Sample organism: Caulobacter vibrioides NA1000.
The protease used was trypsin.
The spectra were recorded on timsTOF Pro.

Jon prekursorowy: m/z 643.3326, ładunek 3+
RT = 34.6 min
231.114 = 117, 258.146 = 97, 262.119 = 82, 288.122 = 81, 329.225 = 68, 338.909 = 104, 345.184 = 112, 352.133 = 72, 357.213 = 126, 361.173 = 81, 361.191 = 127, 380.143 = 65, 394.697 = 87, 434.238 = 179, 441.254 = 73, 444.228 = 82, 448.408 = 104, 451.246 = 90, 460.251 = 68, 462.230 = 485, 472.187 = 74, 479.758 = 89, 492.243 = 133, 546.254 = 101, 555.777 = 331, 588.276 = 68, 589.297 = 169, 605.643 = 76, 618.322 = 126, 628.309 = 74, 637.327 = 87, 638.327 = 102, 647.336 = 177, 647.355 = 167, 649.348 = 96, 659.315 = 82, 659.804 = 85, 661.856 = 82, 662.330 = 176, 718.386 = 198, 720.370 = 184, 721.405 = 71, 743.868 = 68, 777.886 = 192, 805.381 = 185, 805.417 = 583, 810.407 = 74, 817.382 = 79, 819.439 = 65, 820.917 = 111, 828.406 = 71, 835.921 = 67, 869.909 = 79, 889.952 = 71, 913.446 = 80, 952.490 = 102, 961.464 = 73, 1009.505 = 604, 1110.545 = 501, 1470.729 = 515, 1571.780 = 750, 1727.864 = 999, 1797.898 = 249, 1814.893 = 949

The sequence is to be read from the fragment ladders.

The precursor, m/z 643.3326 with charge state 3+, has neutral mass 1926.976 Da.

The y ions, taken from the C-terminus, build up from water plus a proton (19.018):
y? 462.230: +443.212 = unidentified residues
y? 647.355: +185.125 = K(+57.02)
y? 718.386: +71.031 = A
y? 805.417: +87.031 = S
y? 952.490: +147.073 = F
y? 1009.505: +57.015 = G
y? 1110.545: +101.040 = T
y? 1470.729: +360.184 = unidentified residues
y? 1571.780: +101.051 = T
y? 1727.864: +156.084 = possibly R, or G + V
y? 1814.893: +87.029 = S
What is left from the last y ion to MH+: 113.09 = L/I

With a proton (1.007) as the starting point, the b ladder from the N-terminus reads:
b? 258.146: +257.139 = possibly E + K, or R + T
b? 357.213: +99.067 = V

Between the cleavages of b 258.146 and y 1727.864, by the precursor mass: 57.02 = G

Putting the steps together: LSGVT{360.184}TGFSAK[Carbamidomethyl]{443.212}. This is not a full sequence. Any L could be I.

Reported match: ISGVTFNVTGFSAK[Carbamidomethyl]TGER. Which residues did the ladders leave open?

- FNV: calculated 360.180, observed 360.184
- TGER: calculated 443.213, observed 443.212
Total: 1926.980 Da calculated, 1926.976 Da from the precursor.

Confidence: 90%
Assignments:
y4	462.230
y5	647.355
y6	718.386
y7	805.417
y8	952.490
y9	1009.505
y10	1110.545
y10²⁺	555.777
y12²⁺	662.330
y13	1470.729
y14	1571.780
y15²⁺	835.921
y16	1727.864
y17	1814.893
y17³⁺	605.643
b3	258.146
b4	357.213
y4-H2O	444.228
y7-NH3²⁺	394.697
y14-NH3²⁺	777.886
y17-NH3	1797.898
parent-H2O³⁺	637.327
int(FN)	262.119